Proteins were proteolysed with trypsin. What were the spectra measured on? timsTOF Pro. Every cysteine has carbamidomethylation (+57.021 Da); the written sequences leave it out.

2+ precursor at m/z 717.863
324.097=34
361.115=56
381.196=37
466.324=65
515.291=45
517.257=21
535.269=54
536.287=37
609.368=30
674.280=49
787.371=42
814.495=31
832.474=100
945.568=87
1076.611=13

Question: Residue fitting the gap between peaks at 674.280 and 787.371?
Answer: The spacing comes out at 113.091. That corresponds to leucine or isoleucine (L/I), residue mass 113.084.

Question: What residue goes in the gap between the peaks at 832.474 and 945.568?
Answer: It works out to 113.094, which fits leucine or isoleucine (L/I) (residue mass 113.084).

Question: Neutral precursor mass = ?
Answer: 1433.711 Da; that is (m/z − 1.00728) times 2.

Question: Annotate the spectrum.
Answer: 361.12 [b3], 517.26 [y5-H2O], 535.27 [y5], 674.28 [b6], 787.37 [b7], 832.47 [y8], 945.57 [y9]

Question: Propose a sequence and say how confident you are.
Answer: (ac)-ACSELALLSVSDK - high